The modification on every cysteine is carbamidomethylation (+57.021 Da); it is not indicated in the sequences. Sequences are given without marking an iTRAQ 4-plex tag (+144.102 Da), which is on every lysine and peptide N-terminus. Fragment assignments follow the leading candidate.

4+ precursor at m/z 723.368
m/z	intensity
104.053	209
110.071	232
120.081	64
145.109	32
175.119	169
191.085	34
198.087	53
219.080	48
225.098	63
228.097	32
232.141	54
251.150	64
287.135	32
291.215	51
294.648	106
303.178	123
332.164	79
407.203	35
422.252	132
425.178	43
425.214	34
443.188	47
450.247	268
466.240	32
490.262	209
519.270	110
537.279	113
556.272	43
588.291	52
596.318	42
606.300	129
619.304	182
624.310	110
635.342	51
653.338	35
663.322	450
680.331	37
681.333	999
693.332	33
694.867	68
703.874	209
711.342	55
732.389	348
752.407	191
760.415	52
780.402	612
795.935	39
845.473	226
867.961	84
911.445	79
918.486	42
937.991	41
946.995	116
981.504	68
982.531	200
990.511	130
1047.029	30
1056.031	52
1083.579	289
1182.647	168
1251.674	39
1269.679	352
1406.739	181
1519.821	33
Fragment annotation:
ion	m/z
y1 +R	175.119
y4 +SVE	490.262
y5 +E	619.304
y6 +L	732.389
y7 +L	845.473
y8 +H	982.531
y9 +T	1083.579
y10 +V	1182.647
y11 +S	1269.679
y11^2	635.342
y12 +H	1406.739
y12^2	703.874
y13 +L	1519.821
y13^2	760.415
y14^2 +A	795.935
y16^2 +GS	867.961
y17^2 +T	918.486
y18^2 +G	946.995
y19^2 +S	990.511
y20^2 +M	1056.031
b1 +S	232.141
b2 +A	303.178
b3 +F	450.247
b4 +S	537.279
b5 +S	624.310
b6 +G	681.333
b7 +V	780.402
b8 +M	911.445
y2-NH3	287.135
y11-H2O	1251.674
y12-H2O^2	694.867
y18-H2O^2	937.991
y19-H2O^2	981.504
y20-H2O^2	1047.029
b4-H2O	519.270
b5-H2O	606.300
b6-H2O	663.322
a3	422.252
a5	596.318
a6	653.338
a7	752.407
MS-CO internal	191.085
MS internal	219.080
HS internal	225.098
LH internal	251.150
HSVT internal	425.214
imm M	104.053
imm H	110.071
imm F	120.081
tag ion	145.109
Matches:
1. SAFSSGVMSGTGSALHSVTHLLESVER	almost certain, 99%
Mods: only the fixed ones
Chemical formula: C120[13C]3H200N35[15N]O42S
Monoisotopic mass: 2889.4413 Da
Bonds covered: 23 of 26
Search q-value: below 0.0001
Protein: Testis-expressed protein 44 (Tex44, Q9DA60)
Precursor neutral mass: 2889.443 Da

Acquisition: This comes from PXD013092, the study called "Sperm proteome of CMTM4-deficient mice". This one is from Mus musculus. Sample details: material: sperm; itraq mix: Cmtm4 knockout and wild type. Digestion was done with trypsin. Instrument | Q Exactive.